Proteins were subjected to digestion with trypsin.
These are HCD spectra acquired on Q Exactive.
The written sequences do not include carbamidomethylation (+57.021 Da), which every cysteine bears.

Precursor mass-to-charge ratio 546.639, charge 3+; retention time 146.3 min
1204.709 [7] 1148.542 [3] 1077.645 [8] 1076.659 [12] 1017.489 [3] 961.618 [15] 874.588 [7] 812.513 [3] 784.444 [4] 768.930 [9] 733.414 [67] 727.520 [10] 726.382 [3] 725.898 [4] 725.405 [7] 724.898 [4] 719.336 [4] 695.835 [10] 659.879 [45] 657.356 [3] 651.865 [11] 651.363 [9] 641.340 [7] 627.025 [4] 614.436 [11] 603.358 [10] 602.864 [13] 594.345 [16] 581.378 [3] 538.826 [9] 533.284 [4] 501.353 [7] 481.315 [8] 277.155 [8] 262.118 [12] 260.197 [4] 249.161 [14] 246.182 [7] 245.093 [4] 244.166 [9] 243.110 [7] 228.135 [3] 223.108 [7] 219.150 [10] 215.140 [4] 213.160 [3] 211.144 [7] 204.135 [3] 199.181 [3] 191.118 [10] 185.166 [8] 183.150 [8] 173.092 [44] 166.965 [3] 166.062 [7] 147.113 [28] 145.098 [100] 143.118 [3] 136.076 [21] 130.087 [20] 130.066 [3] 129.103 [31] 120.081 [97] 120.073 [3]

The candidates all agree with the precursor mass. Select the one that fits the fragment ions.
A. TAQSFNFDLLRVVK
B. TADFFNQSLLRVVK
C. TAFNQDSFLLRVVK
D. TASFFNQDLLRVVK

C - TAFNQDSFLLRVVK.

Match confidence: 99%
Annotated peaks: 145.098 a2; 120.081 imm F; 733.414 y12++; 659.879 y11++; 173.092 b2; 129.103 y1-H2O; 147.113 y1; 130.087 y1-NH3; 594.345 y10-NH3++; 961.618 y8; 602.864 y10++; 1076.659 y9; 262.118 internal-FN; 651.865 y11-NH3++ 13C; 614.436 y5; 727.520 y6; 538.826 y9++; 768.930 y13++; 651.363 y11-NH3++; 481.315 y8++; 243.110 internal-NQ; 501.353 y4; 1204.709 y10; 874.588 y7; 246.182 y2; 725.405 y12-NH3++ 13C; 724.898 y12-NH3++